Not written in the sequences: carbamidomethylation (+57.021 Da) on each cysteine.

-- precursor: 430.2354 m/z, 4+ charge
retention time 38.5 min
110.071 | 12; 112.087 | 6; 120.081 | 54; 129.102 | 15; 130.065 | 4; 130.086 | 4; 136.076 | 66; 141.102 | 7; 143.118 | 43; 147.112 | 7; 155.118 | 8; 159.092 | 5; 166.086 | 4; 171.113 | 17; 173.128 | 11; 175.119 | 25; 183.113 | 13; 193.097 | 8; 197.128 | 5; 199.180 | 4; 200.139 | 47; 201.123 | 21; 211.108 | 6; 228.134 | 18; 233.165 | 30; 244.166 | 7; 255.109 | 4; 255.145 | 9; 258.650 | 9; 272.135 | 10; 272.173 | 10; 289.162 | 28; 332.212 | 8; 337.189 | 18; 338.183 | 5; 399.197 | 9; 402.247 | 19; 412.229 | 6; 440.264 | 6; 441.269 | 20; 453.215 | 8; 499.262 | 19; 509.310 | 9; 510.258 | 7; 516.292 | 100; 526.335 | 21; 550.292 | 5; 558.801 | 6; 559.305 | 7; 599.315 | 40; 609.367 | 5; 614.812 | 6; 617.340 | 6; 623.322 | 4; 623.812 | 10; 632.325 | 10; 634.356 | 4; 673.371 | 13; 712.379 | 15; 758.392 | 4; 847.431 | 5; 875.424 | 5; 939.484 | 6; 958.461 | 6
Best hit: LMSALTQLKESNGLGR
Match probability: 0.90
Not ruled out: none found
Modified residues: none | Matched intensity: 26% | Bonds covered: 5 of 15 | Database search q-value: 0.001 | Observed mass: 1716.912 Da | Order not fixed by the main ion series: L1-L5, Q7-S11, G13-G15
Annotated peaks:
ion	m/z
b5	516.292
b6-18	599.315
y1	175.119
y5-17	499.262
y4	402.247
int. GLG	228.134
y5^2	258.650
imm. R-17	112.087
b6	617.340

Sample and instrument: Species in the dataset: Homo sapiens and Mus musculus. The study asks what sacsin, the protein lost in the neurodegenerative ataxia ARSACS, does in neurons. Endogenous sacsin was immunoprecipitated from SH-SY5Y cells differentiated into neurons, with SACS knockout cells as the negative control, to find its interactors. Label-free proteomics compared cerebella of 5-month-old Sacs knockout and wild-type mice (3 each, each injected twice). Recorded for this sample: strain: C57BL/6; material: cerebellum; genotype: wild type; extract: whole tissue lysate (8 M urea); method: Orbitrap Exploris 480. Enzyme used for proteolysis: trypsin. Precursors were fragmented using HCD.